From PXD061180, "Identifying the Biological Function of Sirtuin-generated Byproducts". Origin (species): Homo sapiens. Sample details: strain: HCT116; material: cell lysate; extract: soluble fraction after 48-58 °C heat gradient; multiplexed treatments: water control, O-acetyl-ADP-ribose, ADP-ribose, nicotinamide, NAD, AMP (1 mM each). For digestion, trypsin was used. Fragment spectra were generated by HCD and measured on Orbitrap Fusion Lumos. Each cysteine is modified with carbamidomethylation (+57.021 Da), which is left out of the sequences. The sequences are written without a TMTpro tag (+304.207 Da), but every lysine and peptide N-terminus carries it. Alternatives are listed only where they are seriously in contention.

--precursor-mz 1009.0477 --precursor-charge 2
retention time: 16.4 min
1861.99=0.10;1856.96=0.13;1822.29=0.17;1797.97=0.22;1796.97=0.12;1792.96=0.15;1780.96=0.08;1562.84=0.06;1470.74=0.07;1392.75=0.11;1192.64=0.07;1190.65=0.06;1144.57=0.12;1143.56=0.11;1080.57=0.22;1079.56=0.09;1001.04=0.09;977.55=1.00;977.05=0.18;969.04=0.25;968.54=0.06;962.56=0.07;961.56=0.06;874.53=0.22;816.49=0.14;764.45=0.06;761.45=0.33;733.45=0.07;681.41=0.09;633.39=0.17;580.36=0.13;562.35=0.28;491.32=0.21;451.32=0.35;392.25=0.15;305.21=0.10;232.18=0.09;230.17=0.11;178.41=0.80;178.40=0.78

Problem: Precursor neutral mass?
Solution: The calculation (m/z − 1.00728) × 2 returns 2016.081 Da.

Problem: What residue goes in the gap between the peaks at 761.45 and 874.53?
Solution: Delta = 113.08; match: leucine or isoleucine (L/I) (residue mass 113.08).

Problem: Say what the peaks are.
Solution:
mz,ion
305.21,tag ion
392.25,b1
451.32,y1
491.32,b2
562.35,b3
580.36,y2
633.39,b4
681.41,y3
733.45,a5
761.45,b5
764.45,y4-CH4SO
874.53,b6
961.56,b7
962.56,b7+i
977.05,p-CH4SO²⁺
1079.56,y7-CH4SO
1143.56,y7
1144.57,y7+i
1192.64,y8-CH4SO

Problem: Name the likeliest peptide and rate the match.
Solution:
1) SVAAQISNNM[+15.9949]TEK - near certain

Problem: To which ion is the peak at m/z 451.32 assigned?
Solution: m/z 451.32 is y1: the last residue (K), charge 1+.

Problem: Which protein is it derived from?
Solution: Rab3 GTPase-activating protein non-catalytic subunit (RAB3GAP2, Q9H2M9), residues 846 to 858.